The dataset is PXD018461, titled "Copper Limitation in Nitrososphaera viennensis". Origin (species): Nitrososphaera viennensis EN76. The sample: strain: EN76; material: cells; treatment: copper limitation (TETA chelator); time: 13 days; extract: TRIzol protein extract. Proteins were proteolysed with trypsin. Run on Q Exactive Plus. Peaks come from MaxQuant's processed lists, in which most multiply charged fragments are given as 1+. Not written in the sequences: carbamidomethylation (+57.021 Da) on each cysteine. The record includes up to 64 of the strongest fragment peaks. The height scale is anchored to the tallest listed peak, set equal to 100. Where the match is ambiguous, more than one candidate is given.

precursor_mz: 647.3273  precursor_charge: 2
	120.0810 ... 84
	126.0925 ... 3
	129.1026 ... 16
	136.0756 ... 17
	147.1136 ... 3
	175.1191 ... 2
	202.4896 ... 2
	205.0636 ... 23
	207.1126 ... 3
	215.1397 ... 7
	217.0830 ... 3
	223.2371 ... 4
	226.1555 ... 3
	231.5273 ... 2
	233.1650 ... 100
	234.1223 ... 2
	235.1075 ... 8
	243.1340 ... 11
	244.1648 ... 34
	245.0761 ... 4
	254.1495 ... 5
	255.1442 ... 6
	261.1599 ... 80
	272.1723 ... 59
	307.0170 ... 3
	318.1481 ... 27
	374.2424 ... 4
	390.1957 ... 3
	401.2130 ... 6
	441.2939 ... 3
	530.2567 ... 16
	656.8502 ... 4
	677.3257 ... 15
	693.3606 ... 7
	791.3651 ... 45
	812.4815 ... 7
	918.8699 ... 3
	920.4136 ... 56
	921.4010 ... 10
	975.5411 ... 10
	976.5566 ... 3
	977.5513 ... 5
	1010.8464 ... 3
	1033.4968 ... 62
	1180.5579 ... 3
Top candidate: LFLENFEEPR
Chance of being right: 99%
Runners-up: none close
Explained intensity: 72%
Backbone bonds with an ion: 9 of 9
Protein: Peptidase M3A/M3B catalytic domain-containing protein (NVIE_007480, A0A060HN31)
Measured neutral mass: 1292.640 Da
Identified fragments:
120.0810: immonium F
175.1191: y1
215.1397: LE-CO internal
233.1650: a2
243.1340: LE internal
255.1442: y2-NH3
261.1599: b2
272.1723: y2
374.2424: b3
401.2130: y3
530.2567: y4
677.3257: y5
791.3651: y6
920.4136: y7
1033.4968: y8
1180.5579: y9